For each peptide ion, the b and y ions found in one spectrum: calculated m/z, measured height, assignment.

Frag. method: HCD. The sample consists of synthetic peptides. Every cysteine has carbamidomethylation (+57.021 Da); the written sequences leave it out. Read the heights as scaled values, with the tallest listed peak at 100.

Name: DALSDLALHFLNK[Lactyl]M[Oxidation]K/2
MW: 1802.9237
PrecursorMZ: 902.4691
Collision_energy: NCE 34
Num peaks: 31
147.113 35 y1
187.071 79 b2
294.148 41 y2
300.155 100 b3
387.187 55 b4
494.264 25 y3
502.214 53 b5
503.263 13 y7++
608.307 40 y4
615.298 41 b6
651.866 9 y10++
686.336 57 b7
709.379 7 y11++
721.391 54 y5
752.895 17 y12++
755.899 6 b13++
799.420 19 b8
809.437 10 y13++
844.956 6 y14++
868.460 54 y6
936.479 40 b9
1005.519 90 y7
1083.547 46 b10
1118.603 44 y8
1189.640 49 y9
1196.631 32 b11
1302.724 13 y10
1310.674 29 b12
1417.751 16 y11
1504.783 32 y12
1510.790 18 b13

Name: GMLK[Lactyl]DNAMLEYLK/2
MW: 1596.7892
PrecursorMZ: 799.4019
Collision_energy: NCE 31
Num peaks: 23
147.113 42 y1
189.069 80 b2
260.197 34 y2
302.153 28 b3
423.260 52 y3
502.269 8 b4
552.303 39 y4
588.275 1 b10++
617.296 3 b5
648.829 12 y10++
665.387 29 y5
705.371 8 y11++
770.891 1 y12++
796.427 27 y6
802.376 5 b7
867.464 25 y7
933.417 4 b8
981.507 36 y8
1046.501 1 b9
1096.534 100 y9
1175.543 1 b10
1296.650 45 y10
1409.734 12 y11

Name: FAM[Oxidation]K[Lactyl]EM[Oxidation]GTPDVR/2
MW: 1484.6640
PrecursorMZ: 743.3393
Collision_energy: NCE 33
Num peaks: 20
175.119 15 y1
219.113 14 b2
274.187 100 y2
366.148 15 b3
389.214 2 y3
486.267 50 y4
560.769 3 y9++
566.264 7 b4
587.315 6 y5
634.286 5 y10++
644.336 32 y6
669.805 1 y11++
695.307 4 b5
791.372 29 y7
842.342 2 b6
920.414 31 y8
1000.411 1 b8
1120.530 21 y9
1267.566 4 y10
1338.603 1 y11

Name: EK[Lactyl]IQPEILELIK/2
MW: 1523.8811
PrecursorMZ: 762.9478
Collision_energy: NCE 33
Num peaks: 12
147.113 17 y1
260.197 8 y2
330.166 58 b2
373.281 9 y3
443.250 19 b3
502.324 10 y4
615.408 13 y5
728.492 11 y6
857.534 7 y7
954.587 100 y8
1082.646 16 y9
1195.730 26 y10

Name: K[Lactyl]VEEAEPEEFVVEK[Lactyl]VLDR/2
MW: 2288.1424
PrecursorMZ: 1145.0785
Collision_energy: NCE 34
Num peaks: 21
175.119 24 y1
290.146 4 y2
300.192 26 b2
403.230 7 y3
429.234 26 b3
502.298 7 y4
558.277 9 b4
629.314 8 b5
702.414 13 y5
758.357 5 b6
831.457 8 y6
930.525 13 y7
1029.594 9 y8
1176.662 14 y9
1305.705 7 y10
1434.747 3 y11
1531.800 100 y12
1660.843 13 y13
1731.880 9 y14
1860.923 6 y15
1989.965 5 y16

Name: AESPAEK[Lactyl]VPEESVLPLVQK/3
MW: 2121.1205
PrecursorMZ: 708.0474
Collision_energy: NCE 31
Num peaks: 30
138.089 1 y2++
147.113 29 y1
201.087 27 b2
244.166 2 y4++
275.171 6 y2
288.119 8 b3
292.692 4 y5++
349.234 1 y6++
374.240 17 y3
385.172 4 b4
393.187 7 b7++
487.324 5 y4
491.248 1 b9++
584.377 100 y5
585.251 21 b6
619.853 15 y11++
697.461 39 y6
785.368 17 b7
796.529 10 y7
869.485 1 y15++
883.561 21 y8
884.436 44 b8
961.528 3 y17++
981.489 3 b9
1012.604 12 y9
1110.531 3 b10
1141.646 3 y10
1238.699 21 y11
1326.606 2 b12
1425.674 1 b13

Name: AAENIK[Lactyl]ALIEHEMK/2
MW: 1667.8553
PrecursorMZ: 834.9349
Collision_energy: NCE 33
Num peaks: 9
143.081 80 b2
147.113 100 y1
272.124 47 b3
278.153 20 y2
386.167 75 b4
499.251 49 b5
544.255 49 y4
673.297 37 y5
970.503 29 y8

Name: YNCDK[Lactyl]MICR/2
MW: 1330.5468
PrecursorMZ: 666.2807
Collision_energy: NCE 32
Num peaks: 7
175.119 48 y1
278.114 64 b2
447.712 1 y6++
448.234 1 y3
584.749 14 y8++
894.417 1 y6
1168.491 100 y8